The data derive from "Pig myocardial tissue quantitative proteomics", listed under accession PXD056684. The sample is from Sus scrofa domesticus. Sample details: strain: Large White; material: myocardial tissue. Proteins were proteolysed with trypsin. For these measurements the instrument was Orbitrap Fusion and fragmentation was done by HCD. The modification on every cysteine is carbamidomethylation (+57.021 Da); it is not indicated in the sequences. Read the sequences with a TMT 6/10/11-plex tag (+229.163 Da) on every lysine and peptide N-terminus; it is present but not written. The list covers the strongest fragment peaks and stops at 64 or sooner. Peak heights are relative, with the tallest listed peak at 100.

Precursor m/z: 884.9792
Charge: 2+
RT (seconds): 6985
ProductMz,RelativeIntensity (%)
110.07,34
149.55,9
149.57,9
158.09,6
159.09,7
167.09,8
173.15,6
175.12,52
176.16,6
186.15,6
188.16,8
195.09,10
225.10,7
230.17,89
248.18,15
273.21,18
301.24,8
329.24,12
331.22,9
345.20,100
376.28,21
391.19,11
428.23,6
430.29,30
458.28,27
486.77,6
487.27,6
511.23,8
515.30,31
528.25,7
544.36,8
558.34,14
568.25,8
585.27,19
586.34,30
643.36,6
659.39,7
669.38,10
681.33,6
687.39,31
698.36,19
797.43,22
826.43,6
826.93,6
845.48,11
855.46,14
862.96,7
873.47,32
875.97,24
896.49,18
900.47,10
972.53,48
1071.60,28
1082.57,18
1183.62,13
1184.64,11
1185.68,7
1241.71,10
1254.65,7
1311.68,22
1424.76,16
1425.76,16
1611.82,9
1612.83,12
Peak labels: 345.20 b1, 230.17 intact tag, 175.12 y1, 972.53 b7, 110.07 imm. H, 873.47 b6, 515.30 b3, 687.39 b5, 586.34 b4, 430.29 a2, 1071.60 b8, 458.28 b2, 875.97 p-H2O²⁺, 797.43 y7, 1311.68 y12, 698.36 y6, 585.27 y5, 896.49 y8, 1082.57 y9, 1425.76 y13 M+1, 1424.76 y13, 855.46 b6-H2O, 558.34 a4, 1183.62 y10, 391.19 y3, 845.48 a6, 669.38 b5-H2O, 1241.71 b10, 195.09 internal-GH, 167.09 internal-GH-CO, 568.25 y5-NH3, 511.23 y4-NH3, 528.25 y4, 659.39 a5, 1254.65 y11, 159.09 imm. W, 225.10 internal-HS, 158.09 y1-NH3, 681.33 y6-NH3
Top candidate: DLGATWVVLGHSER
Posterior probability: 0.99
Molecular formula: C76[13C]4H126N21[15N]O23 | Monoisotopic mass: 1767.9471 Da | Mass error: -1.8 ppm | Matched intensity: 79% | Bonds covered: 12 of 13 | Residues whose order the peaks leave open: S12-E13